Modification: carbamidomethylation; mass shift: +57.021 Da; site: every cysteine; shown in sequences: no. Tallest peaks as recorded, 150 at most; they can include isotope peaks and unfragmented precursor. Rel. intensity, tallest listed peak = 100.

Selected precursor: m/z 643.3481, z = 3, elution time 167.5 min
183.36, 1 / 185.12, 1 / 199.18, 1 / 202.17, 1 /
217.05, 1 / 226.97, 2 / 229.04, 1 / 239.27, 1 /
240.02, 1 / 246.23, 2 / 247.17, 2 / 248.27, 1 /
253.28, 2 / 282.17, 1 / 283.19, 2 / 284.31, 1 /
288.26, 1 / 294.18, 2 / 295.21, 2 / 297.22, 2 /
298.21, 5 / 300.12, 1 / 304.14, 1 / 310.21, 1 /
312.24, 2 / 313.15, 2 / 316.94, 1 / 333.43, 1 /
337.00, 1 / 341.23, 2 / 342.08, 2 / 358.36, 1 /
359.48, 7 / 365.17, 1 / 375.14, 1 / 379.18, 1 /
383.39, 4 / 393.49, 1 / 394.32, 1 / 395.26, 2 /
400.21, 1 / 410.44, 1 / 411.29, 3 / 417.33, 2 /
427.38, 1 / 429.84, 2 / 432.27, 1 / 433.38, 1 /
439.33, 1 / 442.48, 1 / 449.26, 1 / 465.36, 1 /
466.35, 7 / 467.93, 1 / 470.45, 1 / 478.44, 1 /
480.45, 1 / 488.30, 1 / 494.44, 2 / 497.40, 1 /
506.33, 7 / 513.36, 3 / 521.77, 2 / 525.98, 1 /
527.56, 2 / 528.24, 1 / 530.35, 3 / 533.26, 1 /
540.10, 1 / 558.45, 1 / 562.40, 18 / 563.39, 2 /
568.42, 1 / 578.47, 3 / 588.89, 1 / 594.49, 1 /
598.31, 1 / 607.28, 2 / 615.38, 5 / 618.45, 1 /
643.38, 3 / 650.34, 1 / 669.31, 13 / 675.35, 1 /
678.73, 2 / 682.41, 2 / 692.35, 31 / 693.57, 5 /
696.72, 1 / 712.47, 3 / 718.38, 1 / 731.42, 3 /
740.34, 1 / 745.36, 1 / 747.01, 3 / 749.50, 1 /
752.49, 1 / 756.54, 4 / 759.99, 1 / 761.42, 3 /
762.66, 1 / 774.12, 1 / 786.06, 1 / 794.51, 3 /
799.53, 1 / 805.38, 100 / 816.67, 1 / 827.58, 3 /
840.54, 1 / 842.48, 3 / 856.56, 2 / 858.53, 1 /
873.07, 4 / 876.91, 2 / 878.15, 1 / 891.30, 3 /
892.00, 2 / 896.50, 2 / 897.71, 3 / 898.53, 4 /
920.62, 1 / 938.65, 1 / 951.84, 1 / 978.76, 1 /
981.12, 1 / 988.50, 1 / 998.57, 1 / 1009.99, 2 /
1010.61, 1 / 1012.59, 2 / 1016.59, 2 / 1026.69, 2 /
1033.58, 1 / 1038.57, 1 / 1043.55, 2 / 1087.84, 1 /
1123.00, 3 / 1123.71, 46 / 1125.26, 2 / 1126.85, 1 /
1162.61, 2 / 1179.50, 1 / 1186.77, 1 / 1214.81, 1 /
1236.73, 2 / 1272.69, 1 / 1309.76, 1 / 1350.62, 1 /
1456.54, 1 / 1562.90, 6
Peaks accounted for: 246.23 y2, 359.48 y3, 506.33 y4, 669.31 y5, 897.71 y7, 1026.69 y8, 1123.71 y9, 562.40 y9++, 395.26 b4, 466.35 b5, 692.35 b7, 805.38 b8
Leading candidate: HSGLAPEIPEDLYFLVK
ID confidence: secure, 99%
Not ruled out: nothing close
Elemental formula: C91H138N20O26
Precursor error: +6.9 ppm
Explained intensity: 52%
Bond coverage: 10 of 16
Measured neutral mass: 1927.022 Da

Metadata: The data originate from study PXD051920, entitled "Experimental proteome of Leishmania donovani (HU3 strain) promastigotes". The specimen is from Leishmania donovani. Mid-log promastigotes lysed in SDS/urea buffer; S-Trap trypsin digestion or short-run SDS-PAGE in-gel digestion with trypsin or chymotrypsin; C18 desalting; nanoLC (180 min gradient, C18) on LTQ-Orbitrap Velos Pro, top-20 DDA with dynamic exclusion. The peptides result from digestion with trypsin. The instrument in this experiment was LTQ Orbitrap Velos. Low-resolution MS/MS; allow 0.5 m/z on fragment masses.